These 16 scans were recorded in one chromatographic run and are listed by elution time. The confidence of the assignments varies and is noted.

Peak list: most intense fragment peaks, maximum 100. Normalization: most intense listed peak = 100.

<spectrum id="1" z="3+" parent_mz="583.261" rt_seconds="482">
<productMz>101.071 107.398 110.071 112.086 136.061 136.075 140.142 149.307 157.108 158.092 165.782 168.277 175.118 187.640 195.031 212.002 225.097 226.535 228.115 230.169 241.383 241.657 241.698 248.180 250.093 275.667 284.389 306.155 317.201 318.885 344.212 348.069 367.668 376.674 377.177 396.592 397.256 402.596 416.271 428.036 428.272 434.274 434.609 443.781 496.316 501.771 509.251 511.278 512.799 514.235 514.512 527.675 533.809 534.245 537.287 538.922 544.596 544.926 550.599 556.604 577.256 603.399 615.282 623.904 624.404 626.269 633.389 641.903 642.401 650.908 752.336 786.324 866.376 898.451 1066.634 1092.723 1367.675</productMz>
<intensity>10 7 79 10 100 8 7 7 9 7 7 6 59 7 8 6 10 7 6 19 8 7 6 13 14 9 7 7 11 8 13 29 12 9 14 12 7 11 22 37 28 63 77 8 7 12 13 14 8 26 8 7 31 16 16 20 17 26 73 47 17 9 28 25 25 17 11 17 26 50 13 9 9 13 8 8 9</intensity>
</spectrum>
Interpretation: [TMT6plex]-SS[Phospho]AAAGQNHTHSDR
Chance of being right: 0.95
Organism: Danio rerio
Precursor neutral mass: 1746.761 Da
Matched peaks:
101.071  immonium Q
110.071  immonium H
112.086  immonium R-NH3
157.108  y_1-H2O
158.092  y_1-NH3
175.118  y_1
230.169  cleaved tag
317.201  b_1
367.668  y_6-H2O 2+
376.674  y_6 2+
377.177  y_3
514.235  y_4
550.599  p-H3PO4 3+
577.256  p-H2O 3+
615.282  y_5
626.269  b_4
752.336  y_6
866.376  y_7
898.451  b_8-H3PO4

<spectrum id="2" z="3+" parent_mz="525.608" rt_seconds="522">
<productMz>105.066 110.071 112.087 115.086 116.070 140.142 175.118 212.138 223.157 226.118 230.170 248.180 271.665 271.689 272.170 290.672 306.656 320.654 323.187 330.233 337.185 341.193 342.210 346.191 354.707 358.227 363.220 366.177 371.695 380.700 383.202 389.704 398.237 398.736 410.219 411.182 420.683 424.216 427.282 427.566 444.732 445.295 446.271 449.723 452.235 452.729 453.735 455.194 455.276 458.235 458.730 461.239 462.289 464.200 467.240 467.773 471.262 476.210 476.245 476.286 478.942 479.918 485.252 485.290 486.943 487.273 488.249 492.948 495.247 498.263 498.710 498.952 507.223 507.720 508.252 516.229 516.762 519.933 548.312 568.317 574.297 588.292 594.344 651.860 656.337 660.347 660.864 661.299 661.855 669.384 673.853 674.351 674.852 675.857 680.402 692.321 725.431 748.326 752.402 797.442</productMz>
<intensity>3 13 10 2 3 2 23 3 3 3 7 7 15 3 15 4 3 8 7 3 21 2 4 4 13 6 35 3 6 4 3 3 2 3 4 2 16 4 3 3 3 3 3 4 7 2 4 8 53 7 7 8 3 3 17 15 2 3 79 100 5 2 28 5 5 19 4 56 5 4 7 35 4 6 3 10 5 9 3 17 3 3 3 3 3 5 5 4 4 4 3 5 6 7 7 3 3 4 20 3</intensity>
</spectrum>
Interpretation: [TMT6plex]-RRNS[Phospho]PSPAPQR
Chance of being right: 0.60
Could also be: something unlisted (0.40)
Precursor neutral mass: 1573.802 Da
Matched peaks:
112.087  immonium R-NH3
175.118  y_1
230.170  cleaved tag
271.689  b_2 2+
363.220  b_4-H3PO4 2+
383.202  y_3-NH3
471.262  y_4
492.948  p-H3PO4 3+
495.247  b_6-H2O 2+
519.933  p-NH3 3+
568.317  y_5
588.292  b_8 2+
651.860  b_10-H3PO4 2+
725.431  b_4-H3PO4
752.402  y_7

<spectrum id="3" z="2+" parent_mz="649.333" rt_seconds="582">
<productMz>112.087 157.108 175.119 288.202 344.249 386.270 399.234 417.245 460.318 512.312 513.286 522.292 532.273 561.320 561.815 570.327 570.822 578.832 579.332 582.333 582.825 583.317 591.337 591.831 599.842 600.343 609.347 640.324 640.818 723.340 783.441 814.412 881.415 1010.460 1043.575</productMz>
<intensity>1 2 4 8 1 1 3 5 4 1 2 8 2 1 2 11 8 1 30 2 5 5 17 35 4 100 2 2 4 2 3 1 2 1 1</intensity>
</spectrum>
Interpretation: [TMT6plex]-ILT[Phospho]EDEIR
Chance of being right: 0.60
Could also be: something unlisted (0.40)
Precursor neutral mass: 1296.651 Da
Matched peaks:
112.087  immonium R-NH3
157.108  y_1-H2O
175.119  y_1
288.202  y_2
399.234  y_3-H2O
417.245  y_3
532.273  y_4
600.343  p-H3PO4 2+
640.324  p-H2O 2+
640.818  p-NH3 2+
783.441  b_5-H3PO4
881.415  b_5
1010.460  b_6

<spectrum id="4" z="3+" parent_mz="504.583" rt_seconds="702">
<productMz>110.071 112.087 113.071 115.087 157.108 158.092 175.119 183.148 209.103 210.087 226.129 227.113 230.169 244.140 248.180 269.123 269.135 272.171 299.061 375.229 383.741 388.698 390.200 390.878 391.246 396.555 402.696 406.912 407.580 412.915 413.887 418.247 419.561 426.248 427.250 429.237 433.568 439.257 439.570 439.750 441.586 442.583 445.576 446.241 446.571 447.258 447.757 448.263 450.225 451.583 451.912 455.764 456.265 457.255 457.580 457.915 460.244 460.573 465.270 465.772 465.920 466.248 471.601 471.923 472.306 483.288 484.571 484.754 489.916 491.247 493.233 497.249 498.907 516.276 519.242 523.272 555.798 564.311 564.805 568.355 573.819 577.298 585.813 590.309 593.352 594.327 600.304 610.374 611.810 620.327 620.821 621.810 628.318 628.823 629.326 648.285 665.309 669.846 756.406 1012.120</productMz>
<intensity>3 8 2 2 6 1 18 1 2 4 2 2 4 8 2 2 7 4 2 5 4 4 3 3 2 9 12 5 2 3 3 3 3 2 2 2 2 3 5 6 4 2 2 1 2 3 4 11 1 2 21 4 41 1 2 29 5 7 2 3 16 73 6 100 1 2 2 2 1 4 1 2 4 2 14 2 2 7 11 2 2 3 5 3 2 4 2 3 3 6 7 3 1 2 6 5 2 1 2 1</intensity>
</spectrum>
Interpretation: [TMT6plex]-C[Carbamidomethyl]EERPIRS[Phospho]R
Chance of being right: 0.80
Could also be: something unlisted (0.20)
Precursor neutral mass: 1510.727 Da
Matched peaks:
112.087  immonium R-NH3
157.108  y_1-H2O
158.092  y_1-NH3
175.119  y_1
230.169  cleaved tag
244.140  y_2-H3PO4
383.741  y_6-H3PO4 2+
390.200  b_1
402.696  b_4 2+
448.263  y_7-H3PO4 2+
471.923  p-H3PO4 3+
491.247  a_2
497.249  y_7 2+
498.907  p-NH3 3+
519.242  b_2
577.298  b_7-NH3 2+
585.813  b_7 2+
610.374  y_5-H3PO4
620.327  b_8-H3PO4 2+
648.285  b_3

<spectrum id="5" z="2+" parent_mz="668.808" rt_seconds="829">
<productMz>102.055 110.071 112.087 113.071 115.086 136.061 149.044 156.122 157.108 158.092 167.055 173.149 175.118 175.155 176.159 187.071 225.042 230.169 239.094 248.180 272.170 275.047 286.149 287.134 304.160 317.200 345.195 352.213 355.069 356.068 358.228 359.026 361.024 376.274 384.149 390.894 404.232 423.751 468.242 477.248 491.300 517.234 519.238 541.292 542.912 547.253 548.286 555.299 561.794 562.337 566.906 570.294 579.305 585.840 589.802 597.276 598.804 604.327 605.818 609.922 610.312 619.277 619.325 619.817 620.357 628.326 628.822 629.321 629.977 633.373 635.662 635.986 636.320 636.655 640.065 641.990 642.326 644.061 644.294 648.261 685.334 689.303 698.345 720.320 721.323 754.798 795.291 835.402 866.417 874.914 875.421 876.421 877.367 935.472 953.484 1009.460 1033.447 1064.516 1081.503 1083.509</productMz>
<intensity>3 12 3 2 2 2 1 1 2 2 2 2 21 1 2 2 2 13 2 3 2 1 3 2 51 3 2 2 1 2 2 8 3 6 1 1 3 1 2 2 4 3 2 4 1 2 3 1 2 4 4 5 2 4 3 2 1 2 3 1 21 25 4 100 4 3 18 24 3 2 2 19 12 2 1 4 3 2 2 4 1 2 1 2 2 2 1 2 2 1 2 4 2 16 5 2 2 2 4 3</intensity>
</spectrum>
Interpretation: [TMT6plex]-SSHS[Phospho]PLDER
Chance of being right: 0.75
Could also be: something unlisted (0.25)
Precursor neutral mass: 1335.601 Da
Matched peaks:
102.055  immonium E
110.071  immonium H
112.087  immonium R-NH3
157.108  y_1-H2O
158.092  y_1-NH3
175.118  y_1
230.169  cleaved tag
286.149  y_2-H2O
287.134  y_2-NH3
304.160  y_2
317.200  b_1
404.232  b_2
468.242  b_7-H3PO4 2+
517.234  b_7 2+
541.292  b_3
610.312  b_4-H3PO4
619.817  p-H3PO4 2+
629.321  y_5
698.345  y_6-H3PO4
835.402  y_7-H3PO4
935.472  b_7-H3PO4
1033.447  b_7
1064.516  b_8-H3PO4

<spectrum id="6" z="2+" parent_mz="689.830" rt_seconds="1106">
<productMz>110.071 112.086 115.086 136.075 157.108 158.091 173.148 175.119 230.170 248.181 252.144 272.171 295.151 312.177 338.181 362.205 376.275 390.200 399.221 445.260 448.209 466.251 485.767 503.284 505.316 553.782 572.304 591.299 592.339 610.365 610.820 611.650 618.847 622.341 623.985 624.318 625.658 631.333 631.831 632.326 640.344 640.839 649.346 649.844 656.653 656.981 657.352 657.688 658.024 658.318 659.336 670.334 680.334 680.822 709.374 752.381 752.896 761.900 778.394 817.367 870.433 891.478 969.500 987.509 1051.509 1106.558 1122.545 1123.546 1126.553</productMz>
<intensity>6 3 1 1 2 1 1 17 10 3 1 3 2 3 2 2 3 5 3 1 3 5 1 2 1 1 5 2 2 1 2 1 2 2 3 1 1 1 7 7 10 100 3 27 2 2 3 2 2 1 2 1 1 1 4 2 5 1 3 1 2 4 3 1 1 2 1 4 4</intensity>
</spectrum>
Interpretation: [TMT6plex]-C[Carbamidomethyl]LS[Phospho]SPNVHR
Chance of being right: 0.95
Organism: Danio rerio
Precursor neutral mass: 1377.645 Da
Matched peaks:
110.071  immonium H
112.086  immonium R-NH3
157.108  y_1-H2O
158.091  y_1-NH3
175.119  y_1
230.170  cleaved tag
295.151  y_2-NH3
312.177  y_2
362.205  a_1
390.200  b_1
503.284  b_2
553.782  b_8-H3PO4 2+
572.304  b_3-H3PO4
622.341  y_5
640.839  p-H3PO4 2+
659.336  b_4-H3PO4
680.822  p-H2O 2+
709.374  y_6
778.394  y_7-H3PO4
870.433  b_6-H3PO4
891.478  y_8-H3PO4
969.500  b_7-H3PO4
1106.558  b_8-H3PO4

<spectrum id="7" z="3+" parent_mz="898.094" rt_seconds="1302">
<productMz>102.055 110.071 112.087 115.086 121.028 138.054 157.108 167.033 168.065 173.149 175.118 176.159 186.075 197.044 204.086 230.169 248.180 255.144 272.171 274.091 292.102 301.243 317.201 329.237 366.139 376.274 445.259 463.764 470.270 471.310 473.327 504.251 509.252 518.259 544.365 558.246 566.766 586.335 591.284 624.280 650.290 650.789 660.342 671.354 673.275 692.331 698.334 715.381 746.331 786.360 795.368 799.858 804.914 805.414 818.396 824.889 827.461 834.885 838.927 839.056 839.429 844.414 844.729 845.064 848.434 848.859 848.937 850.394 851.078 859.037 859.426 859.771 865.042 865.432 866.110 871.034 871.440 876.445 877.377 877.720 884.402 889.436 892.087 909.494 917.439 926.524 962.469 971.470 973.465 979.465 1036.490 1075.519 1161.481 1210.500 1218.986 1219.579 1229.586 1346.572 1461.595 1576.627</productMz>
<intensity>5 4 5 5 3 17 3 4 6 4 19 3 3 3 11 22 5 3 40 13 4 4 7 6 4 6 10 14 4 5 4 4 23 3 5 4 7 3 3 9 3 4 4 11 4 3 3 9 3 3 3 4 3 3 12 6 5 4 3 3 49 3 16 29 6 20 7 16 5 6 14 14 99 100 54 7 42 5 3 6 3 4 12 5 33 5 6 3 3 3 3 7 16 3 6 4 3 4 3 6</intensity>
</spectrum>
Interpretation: [TMT6plex]-SQPEVRPPPGGGYGS[Phospho]PQTSSQNR
Chance of being right: 0.99
Organism: Danio rerio
Precursor neutral mass: 2691.260 Da
Matched peaks:
102.055  immonium E
112.087  immonium R-NH3
157.108  y_1-H2O
175.118  y_1
230.169  cleaved tag
317.201  b_1
445.259  b_2
463.764  b_6 2+
504.251  y_4
591.284  y_5
671.354  b_4
692.331  y_6
786.360  y_16-H3PO4 2+
804.914  b_14 2+
805.414  b_14 2+ isotope
834.885  y_17-H3PO4 2+
839.429  b_15-H3PO4 2+
865.432  p-H3PO4 3+
892.087  p-H2O 3+
909.494  b_6-NH3
917.439  y_8
926.524  b_6
962.469  y_19-H3PO4 2+
1075.519  y_21-H3PO4 2+

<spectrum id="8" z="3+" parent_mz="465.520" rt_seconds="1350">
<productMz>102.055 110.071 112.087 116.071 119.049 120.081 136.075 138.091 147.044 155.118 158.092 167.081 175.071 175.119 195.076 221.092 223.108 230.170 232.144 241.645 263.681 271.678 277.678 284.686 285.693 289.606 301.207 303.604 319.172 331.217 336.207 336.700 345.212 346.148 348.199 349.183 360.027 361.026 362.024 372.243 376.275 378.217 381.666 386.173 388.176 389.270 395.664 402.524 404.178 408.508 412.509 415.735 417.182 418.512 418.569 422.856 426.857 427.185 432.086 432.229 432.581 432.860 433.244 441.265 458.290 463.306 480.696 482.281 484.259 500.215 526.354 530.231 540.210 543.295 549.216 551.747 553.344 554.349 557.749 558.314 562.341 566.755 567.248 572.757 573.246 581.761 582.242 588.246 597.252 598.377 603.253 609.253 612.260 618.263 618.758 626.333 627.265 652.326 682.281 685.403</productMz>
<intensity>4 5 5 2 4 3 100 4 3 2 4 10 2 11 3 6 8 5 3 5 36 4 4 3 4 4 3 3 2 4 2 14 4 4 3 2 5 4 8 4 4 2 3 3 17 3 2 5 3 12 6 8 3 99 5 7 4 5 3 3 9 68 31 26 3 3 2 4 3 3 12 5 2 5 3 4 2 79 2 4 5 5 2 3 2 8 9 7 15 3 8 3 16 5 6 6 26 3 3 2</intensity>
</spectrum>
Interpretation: unknown
Precursor neutral mass: 1393.538 Da

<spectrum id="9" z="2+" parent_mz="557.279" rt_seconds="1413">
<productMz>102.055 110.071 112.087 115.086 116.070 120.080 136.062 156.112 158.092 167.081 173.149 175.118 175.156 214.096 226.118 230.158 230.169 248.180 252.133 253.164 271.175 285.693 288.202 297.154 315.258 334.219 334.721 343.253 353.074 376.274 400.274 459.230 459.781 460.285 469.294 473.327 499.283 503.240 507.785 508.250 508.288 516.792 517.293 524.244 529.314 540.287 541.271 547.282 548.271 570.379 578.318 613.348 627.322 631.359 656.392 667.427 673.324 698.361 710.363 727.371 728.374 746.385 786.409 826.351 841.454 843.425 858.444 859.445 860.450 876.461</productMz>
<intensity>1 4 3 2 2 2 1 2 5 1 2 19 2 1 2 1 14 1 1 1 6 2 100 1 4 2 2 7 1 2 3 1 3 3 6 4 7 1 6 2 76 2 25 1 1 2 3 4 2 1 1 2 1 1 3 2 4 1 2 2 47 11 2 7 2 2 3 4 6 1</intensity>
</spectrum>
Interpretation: [TMT6plex]-IGS[Phospho]SGDLR
Chance of being right: 0.90
Organism: Danio rerio
Precursor neutral mass: 1112.543 Da
Matched peaks:
112.087  immonium R-NH3
158.092  y_1-NH3
175.118  y_1
230.169  cleaved tag
271.175  y_2-NH3
288.202  y_2
315.258  a_1
343.253  b_1
400.274  b_2
469.294  b_3-H3PO4
508.288  p-H3PO4 2+
547.282  y_5
548.271  p-H2O 2+
613.348  b_5-H3PO4
673.324  y_7-H3PO4
728.374  b_6-H3PO4
826.351  b_6
841.454  b_7-H3PO4

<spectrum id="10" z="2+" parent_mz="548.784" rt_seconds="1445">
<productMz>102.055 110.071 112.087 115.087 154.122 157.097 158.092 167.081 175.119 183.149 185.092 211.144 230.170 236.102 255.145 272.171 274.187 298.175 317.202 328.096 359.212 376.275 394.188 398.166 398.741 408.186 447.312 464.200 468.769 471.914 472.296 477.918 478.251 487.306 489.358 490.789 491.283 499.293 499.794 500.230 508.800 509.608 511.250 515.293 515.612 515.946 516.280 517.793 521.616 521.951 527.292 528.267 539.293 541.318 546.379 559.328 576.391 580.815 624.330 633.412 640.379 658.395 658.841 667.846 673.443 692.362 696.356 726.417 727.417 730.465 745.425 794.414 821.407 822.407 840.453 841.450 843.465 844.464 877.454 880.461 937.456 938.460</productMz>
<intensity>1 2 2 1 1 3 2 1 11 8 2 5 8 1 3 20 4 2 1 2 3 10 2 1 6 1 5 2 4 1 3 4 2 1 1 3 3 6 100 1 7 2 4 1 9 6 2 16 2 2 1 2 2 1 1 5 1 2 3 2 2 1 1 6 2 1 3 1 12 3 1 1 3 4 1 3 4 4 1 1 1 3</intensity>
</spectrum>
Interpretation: [TMT6plex]-ELSVS[Phospho]PR
Chance of being right: 0.85
Could also be: something unlisted (0.15)
Organism: Danio rerio
Precursor neutral mass: 1095.553 Da
Matched peaks:
102.055  immonium E
112.087  immonium R-NH3
158.092  y_1-NH3
175.119  y_1
230.170  cleaved tag
255.145  y_2-NH3
272.171  y_2
359.212  b_1
472.296  b_2
499.794  p-H3PO4 2+
527.292  y_5-H3PO4
541.318  b_3-H2O
559.328  b_3
658.395  b_4
727.417  b_5-H3PO4

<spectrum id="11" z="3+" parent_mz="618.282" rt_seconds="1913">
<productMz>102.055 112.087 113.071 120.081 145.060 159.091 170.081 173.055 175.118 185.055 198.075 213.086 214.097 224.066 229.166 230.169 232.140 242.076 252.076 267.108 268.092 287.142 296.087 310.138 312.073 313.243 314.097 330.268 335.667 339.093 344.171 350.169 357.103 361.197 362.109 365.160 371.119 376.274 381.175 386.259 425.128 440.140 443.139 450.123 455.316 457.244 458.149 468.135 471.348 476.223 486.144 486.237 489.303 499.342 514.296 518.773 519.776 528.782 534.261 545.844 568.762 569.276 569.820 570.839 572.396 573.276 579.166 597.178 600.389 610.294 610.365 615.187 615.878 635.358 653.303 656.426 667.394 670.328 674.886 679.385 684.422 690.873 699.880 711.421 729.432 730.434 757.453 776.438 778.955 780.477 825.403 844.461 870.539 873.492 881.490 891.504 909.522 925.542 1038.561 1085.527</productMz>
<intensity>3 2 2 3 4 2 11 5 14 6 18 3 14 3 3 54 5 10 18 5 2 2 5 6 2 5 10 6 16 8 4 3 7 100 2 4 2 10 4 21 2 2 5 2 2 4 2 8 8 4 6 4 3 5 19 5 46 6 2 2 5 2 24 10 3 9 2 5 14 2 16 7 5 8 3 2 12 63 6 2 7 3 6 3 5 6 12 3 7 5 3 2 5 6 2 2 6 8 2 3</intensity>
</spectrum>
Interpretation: unidentified
Precursor neutral mass: 1851.824 Da

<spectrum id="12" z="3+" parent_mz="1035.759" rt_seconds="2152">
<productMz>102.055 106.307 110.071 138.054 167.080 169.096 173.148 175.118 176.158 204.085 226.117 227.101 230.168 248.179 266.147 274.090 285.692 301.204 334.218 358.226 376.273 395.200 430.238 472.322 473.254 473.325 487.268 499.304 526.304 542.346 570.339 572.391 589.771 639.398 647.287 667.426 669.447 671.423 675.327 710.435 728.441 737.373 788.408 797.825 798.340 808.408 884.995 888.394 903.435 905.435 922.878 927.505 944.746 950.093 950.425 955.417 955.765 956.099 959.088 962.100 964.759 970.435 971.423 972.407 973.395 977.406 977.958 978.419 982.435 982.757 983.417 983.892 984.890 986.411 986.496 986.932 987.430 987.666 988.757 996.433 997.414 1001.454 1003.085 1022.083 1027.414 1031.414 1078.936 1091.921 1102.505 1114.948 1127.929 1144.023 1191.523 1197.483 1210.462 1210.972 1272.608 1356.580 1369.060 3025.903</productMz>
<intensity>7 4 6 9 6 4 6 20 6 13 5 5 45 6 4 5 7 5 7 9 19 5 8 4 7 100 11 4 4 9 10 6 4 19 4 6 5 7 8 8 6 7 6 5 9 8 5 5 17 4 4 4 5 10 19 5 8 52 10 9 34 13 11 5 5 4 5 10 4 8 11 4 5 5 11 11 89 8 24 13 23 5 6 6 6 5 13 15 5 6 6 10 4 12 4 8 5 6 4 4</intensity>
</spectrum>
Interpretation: not identified
Precursor neutral mass: 3104.255 Da

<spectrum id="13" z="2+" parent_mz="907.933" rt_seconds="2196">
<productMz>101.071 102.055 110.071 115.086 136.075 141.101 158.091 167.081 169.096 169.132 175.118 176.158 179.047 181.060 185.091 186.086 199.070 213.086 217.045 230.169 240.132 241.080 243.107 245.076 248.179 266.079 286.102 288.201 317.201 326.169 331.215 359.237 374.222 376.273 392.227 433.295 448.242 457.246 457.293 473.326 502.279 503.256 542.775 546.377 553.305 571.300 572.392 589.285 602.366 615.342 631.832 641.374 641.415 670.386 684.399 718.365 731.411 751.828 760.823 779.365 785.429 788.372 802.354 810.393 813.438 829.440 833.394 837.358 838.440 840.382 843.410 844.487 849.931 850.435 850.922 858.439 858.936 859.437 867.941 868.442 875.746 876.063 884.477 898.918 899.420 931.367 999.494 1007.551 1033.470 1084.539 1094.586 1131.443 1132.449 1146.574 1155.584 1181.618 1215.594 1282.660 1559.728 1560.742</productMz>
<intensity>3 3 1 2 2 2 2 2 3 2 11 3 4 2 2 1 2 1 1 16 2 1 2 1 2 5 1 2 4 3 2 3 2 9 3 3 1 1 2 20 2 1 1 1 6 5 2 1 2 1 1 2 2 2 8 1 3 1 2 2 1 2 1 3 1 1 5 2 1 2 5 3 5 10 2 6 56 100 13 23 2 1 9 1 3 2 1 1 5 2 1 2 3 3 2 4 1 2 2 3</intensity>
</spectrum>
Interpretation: unassigned
Precursor neutral mass: 1813.851 Da

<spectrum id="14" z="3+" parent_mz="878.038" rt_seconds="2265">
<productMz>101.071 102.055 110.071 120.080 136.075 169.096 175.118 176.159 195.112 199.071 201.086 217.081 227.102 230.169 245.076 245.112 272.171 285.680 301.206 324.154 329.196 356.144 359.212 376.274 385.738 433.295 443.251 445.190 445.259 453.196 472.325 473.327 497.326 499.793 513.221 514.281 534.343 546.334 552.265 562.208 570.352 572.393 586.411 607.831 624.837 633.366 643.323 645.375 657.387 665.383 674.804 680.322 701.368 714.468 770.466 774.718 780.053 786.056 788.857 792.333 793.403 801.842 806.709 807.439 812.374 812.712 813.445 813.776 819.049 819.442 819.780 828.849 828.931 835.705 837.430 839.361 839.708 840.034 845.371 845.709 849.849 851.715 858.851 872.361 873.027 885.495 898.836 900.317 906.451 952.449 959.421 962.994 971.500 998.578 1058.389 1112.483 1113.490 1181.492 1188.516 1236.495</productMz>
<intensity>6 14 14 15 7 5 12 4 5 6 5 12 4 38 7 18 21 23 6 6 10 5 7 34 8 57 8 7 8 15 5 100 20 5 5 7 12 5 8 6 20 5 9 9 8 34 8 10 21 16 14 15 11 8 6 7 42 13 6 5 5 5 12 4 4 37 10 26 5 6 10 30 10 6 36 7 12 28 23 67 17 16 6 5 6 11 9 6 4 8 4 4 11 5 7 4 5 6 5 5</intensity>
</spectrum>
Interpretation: none found
Precursor neutral mass: 2631.092 Da

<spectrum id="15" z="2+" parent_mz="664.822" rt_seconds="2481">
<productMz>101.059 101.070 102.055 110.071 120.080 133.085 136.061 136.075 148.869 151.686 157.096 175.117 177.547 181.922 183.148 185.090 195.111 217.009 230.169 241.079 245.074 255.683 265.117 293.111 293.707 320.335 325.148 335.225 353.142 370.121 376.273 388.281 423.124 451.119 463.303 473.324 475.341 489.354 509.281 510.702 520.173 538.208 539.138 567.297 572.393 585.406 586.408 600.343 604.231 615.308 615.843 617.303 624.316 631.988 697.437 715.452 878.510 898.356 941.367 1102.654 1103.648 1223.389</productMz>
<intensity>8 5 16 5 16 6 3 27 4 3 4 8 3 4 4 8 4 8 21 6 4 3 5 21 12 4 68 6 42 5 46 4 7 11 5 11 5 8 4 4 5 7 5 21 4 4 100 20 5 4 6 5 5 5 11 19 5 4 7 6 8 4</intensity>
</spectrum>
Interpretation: no confident match
Precursor neutral mass: 1327.629 Da

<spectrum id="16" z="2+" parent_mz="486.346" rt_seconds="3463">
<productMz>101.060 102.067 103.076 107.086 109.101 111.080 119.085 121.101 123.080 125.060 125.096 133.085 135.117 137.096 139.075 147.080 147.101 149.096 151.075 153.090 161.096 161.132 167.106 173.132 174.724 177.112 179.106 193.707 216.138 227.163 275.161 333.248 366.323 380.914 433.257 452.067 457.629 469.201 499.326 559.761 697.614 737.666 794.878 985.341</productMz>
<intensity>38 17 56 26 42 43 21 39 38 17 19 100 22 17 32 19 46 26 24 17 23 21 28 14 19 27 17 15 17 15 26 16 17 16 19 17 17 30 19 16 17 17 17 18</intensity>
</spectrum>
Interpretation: no reliable match
Precursor neutral mass: 970.677 Da

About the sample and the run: Sample from Danio rerio. The study asks how loss of the fatty acid elongase elovl6 rewires lipid and glucose metabolism in zebrafish liver. Livers of wild-type and elovl6 knockout fish (three fish pooled per sample, three samples per genotype) were analysed by transcriptomics, TMT proteomics and TMT phosphoproteomics. These runs are high-pH fractions of one TMT-labelled, phosphopeptide-enriched pool holding both genotypes. Sample details: material: liver; extract: IMAC phosphopeptide enrichment; tmt mix: wild type and elovl6 knockout livers. The protein sample was treated with trypsin for digestion. Instrument and fragmentation method: Q Exactive Plus, HCD.